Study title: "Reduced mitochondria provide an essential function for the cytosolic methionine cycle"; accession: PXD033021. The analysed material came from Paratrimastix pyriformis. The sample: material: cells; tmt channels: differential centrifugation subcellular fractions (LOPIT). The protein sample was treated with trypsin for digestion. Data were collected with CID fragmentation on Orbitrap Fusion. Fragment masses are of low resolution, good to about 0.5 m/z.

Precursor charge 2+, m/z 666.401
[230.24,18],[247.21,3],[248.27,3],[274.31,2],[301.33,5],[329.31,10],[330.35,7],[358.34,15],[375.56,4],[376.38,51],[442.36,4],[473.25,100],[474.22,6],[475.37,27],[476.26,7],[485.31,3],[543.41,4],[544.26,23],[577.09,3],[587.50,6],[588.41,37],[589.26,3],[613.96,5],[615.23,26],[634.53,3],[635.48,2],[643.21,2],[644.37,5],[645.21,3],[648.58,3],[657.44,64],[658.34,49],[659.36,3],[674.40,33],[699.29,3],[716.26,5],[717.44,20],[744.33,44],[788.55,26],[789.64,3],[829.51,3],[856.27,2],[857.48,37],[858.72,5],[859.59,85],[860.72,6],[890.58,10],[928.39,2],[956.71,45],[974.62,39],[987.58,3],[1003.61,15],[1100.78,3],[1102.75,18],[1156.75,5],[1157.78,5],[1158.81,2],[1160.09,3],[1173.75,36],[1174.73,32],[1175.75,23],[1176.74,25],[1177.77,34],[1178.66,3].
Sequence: [+229.1629]-QDAAELVK[+229.1629] 99%
Modifications: a TMT 6/10/11-plex tag on the N-terminus and a TMT 6/10/11-plex tag on K8 | Molecular formula: C53[13C]8H104N12[15N]2O18 | Explained intensity: 57% | Measured neutral mass: 1330.787 Da
Fragment assignments: 473.25 [b2]; 859.59 [y6]; 657.44 [p-H2O 2+]; 376.38 [y1]; 744.33 [b5]; 974.62 [y7]; 857.48 [b6]; 588.41 [y3]; 475.37 [y2]; 788.55 [y5]; 615.23 [b4]; 544.26 [b3]; 717.44 [y4]; 358.34 [b1 or y1-H2O]; 476.26 [y2 isotope]; 860.72 [y6 isotope]; 474.22 [b2 isotope]; 589.26 [y3 isotope]; 829.51 [a6]; 789.64 [y5 isotope]